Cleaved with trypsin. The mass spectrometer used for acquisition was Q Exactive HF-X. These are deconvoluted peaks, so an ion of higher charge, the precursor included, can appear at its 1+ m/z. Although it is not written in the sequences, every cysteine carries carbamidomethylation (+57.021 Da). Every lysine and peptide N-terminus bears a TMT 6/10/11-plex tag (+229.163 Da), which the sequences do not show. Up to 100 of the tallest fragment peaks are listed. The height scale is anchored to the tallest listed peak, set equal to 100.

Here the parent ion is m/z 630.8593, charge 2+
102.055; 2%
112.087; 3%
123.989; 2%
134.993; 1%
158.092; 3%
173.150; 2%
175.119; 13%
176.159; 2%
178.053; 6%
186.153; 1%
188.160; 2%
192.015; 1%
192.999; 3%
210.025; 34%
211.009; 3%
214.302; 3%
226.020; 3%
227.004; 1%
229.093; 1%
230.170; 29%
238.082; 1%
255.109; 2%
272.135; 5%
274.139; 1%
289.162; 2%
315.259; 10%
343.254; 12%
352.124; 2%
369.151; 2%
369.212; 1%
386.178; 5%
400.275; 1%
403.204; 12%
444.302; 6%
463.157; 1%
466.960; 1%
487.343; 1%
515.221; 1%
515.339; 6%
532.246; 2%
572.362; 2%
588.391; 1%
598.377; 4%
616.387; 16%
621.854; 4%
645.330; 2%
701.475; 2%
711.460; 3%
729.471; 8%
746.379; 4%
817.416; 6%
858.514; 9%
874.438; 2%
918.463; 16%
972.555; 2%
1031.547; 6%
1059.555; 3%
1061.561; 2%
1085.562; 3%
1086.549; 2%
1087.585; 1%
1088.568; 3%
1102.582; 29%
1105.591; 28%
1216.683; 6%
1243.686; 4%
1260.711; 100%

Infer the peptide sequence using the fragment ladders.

The precursor has m/z 630.8593 and charge 2+, which gives a neutral mass of 1259.704 Da.

y-ion ladder, read starting at the C-terminus, from H2O plus a proton (19.018):
y1 175.119: +156.101 = R
y2 289.162: +114.043 = N
y3 403.204: +114.042 = N
y4 532.246: +129.042 = E
y5 645.330: +113.084 = L/I
y6 746.379: +101.049 = T
y7 817.416: +71.037 = A
y8 918.463: +101.047 = T
Mass difference, last y ion to MH+: 342.25 = L/I with the terminal +229.16

Here is the b series, read from the N-terminus and starting from a proton (1.007):
b1 343.254: +342.247 = L/I with the terminal +229.16
b2 444.302: +101.048 = T
b3 515.339: +71.037 = A
b4 616.387: +101.048 = T
b5 729.471: +113.084 = L/I
b6 858.514: +129.043 = E
b7 972.555: +114.041 = N
The whole peptide (MH+ - H2O) lies 270.15 above the last b ion, matching a gap consistent with N + R

With a calculated mass of 1259.704 Da, LTATIENNR is the matched peptide. The steps do not tell L from I, so the letters chosen there are not shown by the ladders.

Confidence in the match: very high, 99%
Ion assignments:
y1+ 175.119
y2+ 289.162
y3+ 403.204
y4+ 532.246
y5+ 645.330
y6+ 746.379
y7+ 817.416
y8+ 918.463
b1+ 343.254
b2+ 444.302
b3+ 515.339
b4+ 616.387
b5+ 729.471
b6+ 858.514
b7+ 972.555
y1-NH3+ 158.092
y2-NH3+ 272.135
y3-NH3+ 386.178
y4-NH3+ 515.221
b4-H2O+ 598.377
b5-H2O+ 711.460
a1+ 315.259
a3+ 487.343
a4+ 588.391
a5+ 701.475
parent-H2O++ 621.854
parent+ 1260.711
internal TAT 274.139
E immonium 102.055
R-NH3 immonium 112.087
whole tag 230.170